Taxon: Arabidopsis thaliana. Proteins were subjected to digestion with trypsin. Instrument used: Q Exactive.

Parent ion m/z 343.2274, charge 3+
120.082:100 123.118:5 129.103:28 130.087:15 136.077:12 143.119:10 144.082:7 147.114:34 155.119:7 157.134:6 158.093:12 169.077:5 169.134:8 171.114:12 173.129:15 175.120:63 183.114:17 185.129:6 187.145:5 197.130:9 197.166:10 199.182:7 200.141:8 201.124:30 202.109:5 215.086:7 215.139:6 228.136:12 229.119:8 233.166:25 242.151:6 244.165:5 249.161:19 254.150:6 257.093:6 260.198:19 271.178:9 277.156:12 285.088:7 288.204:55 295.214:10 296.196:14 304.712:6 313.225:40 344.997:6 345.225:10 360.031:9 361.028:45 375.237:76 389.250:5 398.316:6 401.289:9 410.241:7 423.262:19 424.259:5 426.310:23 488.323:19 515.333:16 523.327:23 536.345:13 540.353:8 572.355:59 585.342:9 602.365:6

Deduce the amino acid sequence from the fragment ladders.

The precursor ion at m/z 343.2274 carries charge 3+, so its neutral mass is 1026.660 Da.

Starting from water plus a proton (19.018), the y series reads from the C-terminus:
y1 175.120: +156.102 = R
y2 288.204: +113.084 = L/I
y3 375.237: +87.033 = S
y4 488.323: +113.086 = L/I
y5 602.365: +114.042 = N
The last y ion falls 425.30 short of MH+, which corresponds to residues left unassigned

b series, read from the N-terminus, beginning at a proton (1.007):
b2 200.141: +199.134 = possibly A + K (order not shown)
b3 313.225: +113.084 = L/I
b4 426.310: +113.085 = L/I
b5 540.353: +114.043 = N

The steps fix [199.134]LLNLSLR, where a mass stands for residues that they leave open. Read L as L or I.

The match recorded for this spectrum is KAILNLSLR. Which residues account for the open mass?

- KA: calculated 199.132, observed 199.134
Calculated mass 1026.655 Da; observed 1026.660 Da.

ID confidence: 99%
Ions assigned:
m/z 158.093: y1-NH3
m/z 175.120: y1
m/z 183.114: b2-NH3
m/z 200.141: b2
m/z 271.178: y2-NH3
m/z 288.204: y2
m/z 295.214: b3-H2O
m/z 296.196: b3-NH3
m/z 313.225: b3
m/z 375.237: y3
m/z 398.316: a4
m/z 426.310: b4
m/z 488.323: y4
m/z 523.327: b5-NH3
m/z 540.353: b5
m/z 585.342: y5-NH3
m/z 602.365: y5